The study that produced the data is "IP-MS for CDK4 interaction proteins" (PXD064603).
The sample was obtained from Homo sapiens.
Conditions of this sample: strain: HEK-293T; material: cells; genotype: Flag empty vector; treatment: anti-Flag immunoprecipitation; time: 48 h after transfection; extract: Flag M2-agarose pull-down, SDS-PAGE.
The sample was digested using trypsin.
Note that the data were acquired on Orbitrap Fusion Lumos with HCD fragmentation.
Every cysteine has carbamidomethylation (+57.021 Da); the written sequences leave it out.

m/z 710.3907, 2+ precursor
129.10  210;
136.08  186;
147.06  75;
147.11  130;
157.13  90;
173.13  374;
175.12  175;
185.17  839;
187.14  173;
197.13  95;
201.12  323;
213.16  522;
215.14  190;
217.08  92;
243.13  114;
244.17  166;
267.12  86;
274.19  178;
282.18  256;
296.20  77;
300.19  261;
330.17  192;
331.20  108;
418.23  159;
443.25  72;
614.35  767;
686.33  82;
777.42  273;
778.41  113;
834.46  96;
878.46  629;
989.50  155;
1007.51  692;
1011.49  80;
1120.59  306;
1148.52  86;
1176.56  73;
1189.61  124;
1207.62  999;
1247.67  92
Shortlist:
* VLSLETYPVSSPK, probability 0.99
Chemical formula: C65H106N14O21
Theoretical neutral mass: 1418.7657 Da
Explained intensity: 84%
Cleavages seen: 10 of 12
From protein: Polyamine-transporting ATPase 13A3 (ATP13A3, Q9H7F0)
Protein's organism: Homo sapiens
What each peak is:
129.10  210 "y1-H2O";
136.08  186 "imm. Y";
147.06  75 "?";
147.11  130 "y1";
157.13  90 "?";
173.13  374 "internal LS-CO";
175.12  175 "?";
185.17  839 "a2";
187.14  173 "?";
197.13  95 "internal PV";
201.12  323 "internal LS";
213.16  522 "b2";
215.14  190 "internal LE-CO";
217.08  92 "?";
243.13  114 "internal LE";
244.17  166 "y2";
267.12  86 "?";
274.19  178 "?";
282.18  256 "b3-H2O";
296.20  77 "?";
300.19  261 "b3";
330.17  192 "internal SLE";
331.20  108 "y3";
418.23  159 "y4";
443.25  72 "internal LSLE";
614.35  767 "y6";
686.33  82 "?";
777.42  273 "y7";
778.41  113 "?";
834.46  96 "?";
878.46  629 "y8";
989.50  155 "y9-H2O";
1007.51  692 "y9";
1011.49  80 "?";
1120.59  306 "y10";
1148.52  86 "?";
1176.56  73 "?";
1189.61  124 "y11-H2O";
1207.62  999 "y11";
1247.67  92 "?"